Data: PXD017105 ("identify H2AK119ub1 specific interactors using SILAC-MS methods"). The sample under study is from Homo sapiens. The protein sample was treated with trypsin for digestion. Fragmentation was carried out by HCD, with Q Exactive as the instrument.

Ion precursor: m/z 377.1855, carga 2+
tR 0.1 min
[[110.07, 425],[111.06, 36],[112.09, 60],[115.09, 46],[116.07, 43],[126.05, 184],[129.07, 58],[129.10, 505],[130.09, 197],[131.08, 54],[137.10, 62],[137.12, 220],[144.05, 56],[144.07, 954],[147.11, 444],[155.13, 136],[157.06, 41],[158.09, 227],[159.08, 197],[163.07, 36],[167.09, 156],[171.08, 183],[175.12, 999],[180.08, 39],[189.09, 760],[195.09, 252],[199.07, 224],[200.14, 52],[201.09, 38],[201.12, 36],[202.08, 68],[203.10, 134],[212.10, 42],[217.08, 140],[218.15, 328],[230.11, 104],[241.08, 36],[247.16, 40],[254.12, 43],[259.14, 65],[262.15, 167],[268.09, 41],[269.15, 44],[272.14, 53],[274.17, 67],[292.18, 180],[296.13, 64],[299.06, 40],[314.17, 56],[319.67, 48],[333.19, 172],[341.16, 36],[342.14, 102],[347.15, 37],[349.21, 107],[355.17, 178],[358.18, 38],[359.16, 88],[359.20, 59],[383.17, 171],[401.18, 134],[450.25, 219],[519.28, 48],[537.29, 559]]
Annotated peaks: 189.09 = a(2) | 537.29 = y(5) | 110.07 = H immonium | 199.07 = b(2)-H2O | 137.12 = y(1)-H2O | 450.25 = y(4) | 292.18 = y(2) | 383.17 = STGH internal | 217.08 = b(2) | 155.13 = y(1) | 349.21 = y(3) | 274.17 = y(2)-H2O | 296.13 = TGH internal | 519.28 = y(5)-H2O | 319.67 = y(6)²⁺ | 269.15 = y(5)²⁺
Possible identities:
1. DTSTGHK[+8.0142] (99%)
Modified residues: a heavy SILAC label on K7; Chemical formula: C23[13C]6H48N8[15N]2O13; Error: +2.7 ppm; Protein: DNA-dependent protein kinase catalytic subunit (PRKDC, P78527); Position in protein: 3544-3550; Species: Homo sapiens; Precursor neutral mass: 752.356 Da